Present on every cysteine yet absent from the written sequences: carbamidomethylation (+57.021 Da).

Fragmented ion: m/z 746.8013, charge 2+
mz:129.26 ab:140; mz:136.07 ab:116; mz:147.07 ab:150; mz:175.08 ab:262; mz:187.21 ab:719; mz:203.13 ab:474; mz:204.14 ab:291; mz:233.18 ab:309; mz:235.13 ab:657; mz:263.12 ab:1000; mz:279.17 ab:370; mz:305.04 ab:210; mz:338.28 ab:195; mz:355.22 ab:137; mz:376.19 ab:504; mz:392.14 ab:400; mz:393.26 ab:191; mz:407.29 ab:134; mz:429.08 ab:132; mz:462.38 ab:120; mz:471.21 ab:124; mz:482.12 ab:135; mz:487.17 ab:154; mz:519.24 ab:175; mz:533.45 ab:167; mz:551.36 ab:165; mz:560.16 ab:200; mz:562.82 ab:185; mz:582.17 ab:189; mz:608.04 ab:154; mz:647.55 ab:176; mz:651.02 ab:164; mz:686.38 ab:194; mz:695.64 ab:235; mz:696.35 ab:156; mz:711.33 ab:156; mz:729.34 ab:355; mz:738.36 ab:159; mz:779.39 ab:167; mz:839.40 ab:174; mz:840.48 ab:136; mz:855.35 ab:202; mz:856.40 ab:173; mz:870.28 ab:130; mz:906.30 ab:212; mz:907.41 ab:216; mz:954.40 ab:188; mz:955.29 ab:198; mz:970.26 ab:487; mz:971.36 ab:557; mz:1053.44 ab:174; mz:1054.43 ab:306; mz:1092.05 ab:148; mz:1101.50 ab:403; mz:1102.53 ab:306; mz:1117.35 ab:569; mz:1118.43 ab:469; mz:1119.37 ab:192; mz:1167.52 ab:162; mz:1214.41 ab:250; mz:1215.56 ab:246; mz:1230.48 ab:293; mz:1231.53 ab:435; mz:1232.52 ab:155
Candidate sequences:
  MMLFDCENM[Oxidation]TGK: 0.80
  M[Oxidation]MLFDCENMTGK: 0.10
  MM[Oxidation]LFDCENMTGK: 0.05
The site of the modification is ambiguous.
Protein: Crystallin, beta A1b (cryba1b, Q6DGY4)
Location: 109-120
Species: Danio rerio
Peaks accounted for (top candidate):
m/z 263.12: b2
m/z 235.13: a2
m/z 1117.35: y9
m/z 376.19: b3
m/z 970.26: y8
m/z 1118.43: y9 M+1
m/z 1230.48: y10
m/z 204.14: y2
m/z 305.04: y3
m/z 855.35: y7
m/z 147.07: y1

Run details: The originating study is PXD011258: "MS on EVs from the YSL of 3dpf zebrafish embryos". In terms of species, the sample is from Danio rerio. Sample conditions: material: extracellular vesicles. The proteins were cleaved with trypsin. Instrument and fragmentation method: LTQ Orbitrap, HCD. Expect fragment mass errors of up to 0.5 m/z.